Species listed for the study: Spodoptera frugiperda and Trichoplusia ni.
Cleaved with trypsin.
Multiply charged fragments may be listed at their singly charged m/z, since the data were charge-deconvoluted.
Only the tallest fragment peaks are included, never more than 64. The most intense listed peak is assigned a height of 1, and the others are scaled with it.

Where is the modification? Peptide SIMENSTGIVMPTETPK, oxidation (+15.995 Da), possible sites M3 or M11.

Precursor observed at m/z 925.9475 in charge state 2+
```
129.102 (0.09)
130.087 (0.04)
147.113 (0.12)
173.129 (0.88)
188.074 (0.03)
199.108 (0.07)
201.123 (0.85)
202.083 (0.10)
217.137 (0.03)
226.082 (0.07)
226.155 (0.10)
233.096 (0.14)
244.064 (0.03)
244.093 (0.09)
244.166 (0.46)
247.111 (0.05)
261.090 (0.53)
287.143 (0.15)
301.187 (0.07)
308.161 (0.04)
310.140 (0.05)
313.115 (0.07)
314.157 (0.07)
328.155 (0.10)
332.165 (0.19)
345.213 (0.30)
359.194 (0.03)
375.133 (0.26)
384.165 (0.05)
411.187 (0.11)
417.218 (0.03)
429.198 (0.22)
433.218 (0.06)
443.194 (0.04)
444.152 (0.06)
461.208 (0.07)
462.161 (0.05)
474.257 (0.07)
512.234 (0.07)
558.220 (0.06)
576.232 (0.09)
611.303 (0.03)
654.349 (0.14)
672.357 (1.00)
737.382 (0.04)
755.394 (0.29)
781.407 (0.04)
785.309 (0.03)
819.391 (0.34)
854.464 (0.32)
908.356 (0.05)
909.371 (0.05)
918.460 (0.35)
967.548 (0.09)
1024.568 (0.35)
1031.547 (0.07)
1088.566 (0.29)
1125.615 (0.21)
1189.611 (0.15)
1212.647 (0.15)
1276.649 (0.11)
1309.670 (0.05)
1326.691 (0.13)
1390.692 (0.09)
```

The modification must be on M11, not on M3, to fit y7 at 819.391, y8 at 918.460 and y10 at 1088.566. The site is M11, that is, SIMENSTGIVM[Oxidation]PTETPK.

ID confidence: 0.99
Peak labels:
129.102  y1-H2O
130.087  y1-NH3
147.113  y1
173.129  a2
199.108  int. PT
201.123  b2
202.083  int. NS
226.082  int. EN-H2O
226.155  y2-H2O
233.096  int. ME-CO
244.093  int. EN
244.166  y2
247.111  int. VM[Oxidation]
261.090  int. ME
314.157  b3-H2O
332.165  b3
345.213  y3
359.194  int. STGI
375.133  int. MEN
417.218  int. GIVM[Oxidation]
429.198  int. PTET
443.194  b4-H2O
461.208  b4
474.257  y4
558.220  b5-NH3
654.349  y6-H2O
672.357  y6
755.394  y7-CH4SO
819.391  y7
854.464  y8-CH4SO
918.460  y8
967.548  y9-CH4SO
1024.568  y10-CH4SO
1031.547  y9
1088.566  y10
1125.615  y11-CH4SO
1189.611  y11
1212.647  y12-CH4SO
1276.649  y12
1326.691  y13-CH4SO
1390.692  y13